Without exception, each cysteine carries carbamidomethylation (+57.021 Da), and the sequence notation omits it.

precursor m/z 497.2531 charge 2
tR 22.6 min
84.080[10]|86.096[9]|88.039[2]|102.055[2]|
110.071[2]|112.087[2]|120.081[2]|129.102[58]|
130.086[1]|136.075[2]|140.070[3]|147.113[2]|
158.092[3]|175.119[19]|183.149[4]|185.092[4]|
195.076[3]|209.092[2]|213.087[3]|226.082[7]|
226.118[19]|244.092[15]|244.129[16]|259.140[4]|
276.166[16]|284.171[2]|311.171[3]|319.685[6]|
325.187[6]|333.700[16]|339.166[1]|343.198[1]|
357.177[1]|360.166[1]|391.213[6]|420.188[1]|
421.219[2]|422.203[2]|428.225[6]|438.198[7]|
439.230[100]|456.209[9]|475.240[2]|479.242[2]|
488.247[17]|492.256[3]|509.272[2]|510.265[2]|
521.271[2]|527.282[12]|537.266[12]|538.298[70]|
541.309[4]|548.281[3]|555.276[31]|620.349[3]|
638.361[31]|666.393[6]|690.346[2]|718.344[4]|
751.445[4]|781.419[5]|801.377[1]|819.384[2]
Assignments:
175.119  y1
439.230  y3
538.298  y4
666.393  y5
333.700  y5²⁺
456.209  b4
555.276  b5
819.384  b7
158.092  y1-NH3
421.219  y3-H2O
422.203  y3-NH3
521.271  y4-NH3
325.187  y5-NH3²⁺
438.198  b4-H2O
537.266  b5-H2O
801.377  b7-H2O
527.282  a5
488.247  parent-H2O²⁺
84.080  imm. K-NH3
102.055  imm. E
112.087  imm. R-NH3
136.075  imm. Y
Shortlist: {"[Gln->pyro-Glu]-QSEKVTYR": 0.75}
Neutral mass: 992.492 Da

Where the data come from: Taxon: Prevotella intermedia ATCC 25611 = DSM 20706. Sample conditions: strain: ATCC 25611. Proteins were proteolysed with trypsin. Mass spectrometer used: Orbitrap Fusion Lumos.